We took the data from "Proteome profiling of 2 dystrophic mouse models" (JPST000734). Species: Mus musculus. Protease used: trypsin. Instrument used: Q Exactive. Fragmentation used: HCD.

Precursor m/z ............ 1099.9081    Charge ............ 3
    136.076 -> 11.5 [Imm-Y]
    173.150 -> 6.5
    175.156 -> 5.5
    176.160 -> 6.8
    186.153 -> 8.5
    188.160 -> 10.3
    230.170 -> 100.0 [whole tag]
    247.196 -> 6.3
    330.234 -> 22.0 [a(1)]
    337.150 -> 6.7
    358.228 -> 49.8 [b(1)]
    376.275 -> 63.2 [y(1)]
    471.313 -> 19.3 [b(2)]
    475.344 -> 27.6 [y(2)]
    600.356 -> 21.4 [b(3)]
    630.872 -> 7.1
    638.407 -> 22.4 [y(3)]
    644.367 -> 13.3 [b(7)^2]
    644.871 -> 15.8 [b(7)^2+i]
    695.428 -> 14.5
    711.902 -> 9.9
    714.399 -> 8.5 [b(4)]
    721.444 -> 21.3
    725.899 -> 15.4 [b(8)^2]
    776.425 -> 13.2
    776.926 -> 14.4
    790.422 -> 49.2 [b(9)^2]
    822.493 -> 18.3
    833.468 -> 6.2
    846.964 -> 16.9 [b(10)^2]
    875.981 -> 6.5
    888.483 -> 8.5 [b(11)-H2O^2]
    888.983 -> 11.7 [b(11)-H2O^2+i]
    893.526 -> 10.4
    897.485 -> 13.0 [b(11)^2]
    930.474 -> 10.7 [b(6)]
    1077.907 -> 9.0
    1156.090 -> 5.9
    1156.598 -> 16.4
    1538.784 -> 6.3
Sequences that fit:
1. (+229.16)-QLENSEK(+229.16)YEITYEDGVATMYVK(+229.16) (confidence 99%)
Monoisotopic mass: 3296.7095 Da; Error: -2.1 ppm; Cleavages seen: 13 of 21; Source protein: Titin (Ttn, A2ASS6); Organism: Mus musculus; Precursor neutral mass: 3296.702 Da